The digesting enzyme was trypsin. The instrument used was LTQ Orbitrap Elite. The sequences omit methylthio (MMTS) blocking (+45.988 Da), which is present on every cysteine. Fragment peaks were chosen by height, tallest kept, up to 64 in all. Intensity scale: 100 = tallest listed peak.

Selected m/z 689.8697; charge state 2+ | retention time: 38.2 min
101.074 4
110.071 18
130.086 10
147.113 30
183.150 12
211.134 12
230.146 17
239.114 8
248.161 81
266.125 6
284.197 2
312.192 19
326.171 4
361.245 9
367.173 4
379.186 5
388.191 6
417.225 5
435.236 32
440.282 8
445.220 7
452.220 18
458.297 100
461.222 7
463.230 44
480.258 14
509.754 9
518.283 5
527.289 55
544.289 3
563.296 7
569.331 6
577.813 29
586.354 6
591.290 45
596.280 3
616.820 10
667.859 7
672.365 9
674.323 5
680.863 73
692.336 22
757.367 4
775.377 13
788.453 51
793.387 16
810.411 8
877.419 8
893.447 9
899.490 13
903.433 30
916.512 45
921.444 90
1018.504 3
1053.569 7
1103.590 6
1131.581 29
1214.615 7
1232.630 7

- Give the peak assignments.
  y1 147.113; y2 248.161; y3 361.245; y4 458.297; y5 586.354; y7 788.453; y8 916.512; y9 1053.569; y9^2 527.289; y10^2 577.813; b3 326.171; b4 463.230; b5 591.290; b6 692.336; b7 793.387; b8 921.444; b8^2 461.222; b9 1018.504; b9^2 509.754; b10 1131.581; b11 1232.630; b11^2 616.820; y1-NH3 130.086; y5-NH3 569.331; y8-NH3 899.490; y9-H2O^2 518.283; b4-H2O 445.220; b6-H2O 674.323; b7-H2O 775.377; b7-H2O^2 388.191; b8-H2O 903.433; b8-H2O^2 452.220; b11-H2O 1214.615; a4 435.236; a5 563.296; a8 893.447; a10 1103.590; prec-H2O^2 680.863; int. TH 239.114; int. HQ 266.125; int. PLT 312.192; int. THQ 367.173; int. ITHQ 480.258; imm(H) 110.071

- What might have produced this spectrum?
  {"[-17.0265]-QITHQTTQPLTK": 0.99}

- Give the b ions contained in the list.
  b3, b4, b5, b6, b7, b8, b9, b10 and b11.

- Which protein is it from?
  Uncharacterized protein (POCTA_138.1.T0090058, A0A8S1SCR8, Paramecium octaurelia), residues 4264 to 4275 (not unique: other genes encoding it, 2).